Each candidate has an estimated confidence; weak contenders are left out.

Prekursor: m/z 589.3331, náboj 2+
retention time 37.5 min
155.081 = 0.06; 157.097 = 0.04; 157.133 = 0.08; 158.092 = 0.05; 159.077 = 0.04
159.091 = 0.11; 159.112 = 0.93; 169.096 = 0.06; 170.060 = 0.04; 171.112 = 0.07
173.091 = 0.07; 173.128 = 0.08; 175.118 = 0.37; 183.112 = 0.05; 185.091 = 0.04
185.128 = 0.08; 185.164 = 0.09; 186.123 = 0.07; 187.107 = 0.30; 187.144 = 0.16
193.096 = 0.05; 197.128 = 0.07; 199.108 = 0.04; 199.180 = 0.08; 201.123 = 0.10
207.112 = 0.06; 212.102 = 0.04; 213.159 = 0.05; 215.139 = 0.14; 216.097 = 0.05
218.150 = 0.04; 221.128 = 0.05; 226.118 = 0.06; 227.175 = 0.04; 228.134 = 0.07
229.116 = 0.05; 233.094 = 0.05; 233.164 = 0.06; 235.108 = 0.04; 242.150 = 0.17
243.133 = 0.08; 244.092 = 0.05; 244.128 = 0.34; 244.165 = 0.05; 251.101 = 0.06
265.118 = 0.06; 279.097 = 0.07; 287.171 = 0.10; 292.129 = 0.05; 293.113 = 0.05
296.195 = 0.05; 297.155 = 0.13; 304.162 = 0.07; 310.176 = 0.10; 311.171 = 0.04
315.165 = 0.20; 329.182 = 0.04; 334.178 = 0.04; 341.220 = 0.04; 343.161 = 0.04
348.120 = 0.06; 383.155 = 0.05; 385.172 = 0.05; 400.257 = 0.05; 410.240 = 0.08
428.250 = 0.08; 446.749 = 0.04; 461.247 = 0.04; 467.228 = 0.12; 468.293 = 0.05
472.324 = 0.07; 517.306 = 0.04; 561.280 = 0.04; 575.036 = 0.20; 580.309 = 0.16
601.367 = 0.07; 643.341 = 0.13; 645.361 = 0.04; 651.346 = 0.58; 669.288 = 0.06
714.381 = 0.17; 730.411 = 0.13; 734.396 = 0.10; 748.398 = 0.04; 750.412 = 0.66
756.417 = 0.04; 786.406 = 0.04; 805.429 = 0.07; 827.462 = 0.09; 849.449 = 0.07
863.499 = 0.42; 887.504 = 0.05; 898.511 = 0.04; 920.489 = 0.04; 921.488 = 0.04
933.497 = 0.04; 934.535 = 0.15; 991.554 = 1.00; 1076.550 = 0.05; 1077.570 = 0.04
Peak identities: 175.118 y1; 304.162 y2; 467.228 y3; 580.309 y4; 651.346 y5; 750.412 y6; 863.499 y7; 934.535 y8; 991.554 y9; 187.107 b2; 244.128 b3; 315.165 b4; 428.250 b5; 158.092 y1-NH3; 169.096 b2-H2O; 226.118 b3-H2O; 297.155 b4-H2O; 410.240 b5-H2O; 159.112 a2; 287.171 a4; 400.257 a5; 157.097 internal-VG; 157.133 internal-AL-CO; 171.112 internal-VA; 185.128 internal-AL; 185.164 internal-LV-CO; 213.159 internal-LV; 228.134 internal-VGA; 242.150 internal-GAL; 265.118 internal-YE-CO; 293.113 internal-YE; 341.220 internal-VGAL
Candidates:
  SVGALVALYER (confident, 99%)
Mass error: +1.2 ppm | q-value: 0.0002 | Observed mass: 1176.652 Da | Stretches of unproven order: S1-V2

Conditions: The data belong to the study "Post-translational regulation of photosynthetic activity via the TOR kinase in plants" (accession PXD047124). Sample species: Nicotiana benthamiana. Digestion: trypsin. Spectra from Q Exactive, fragmentation method HCD.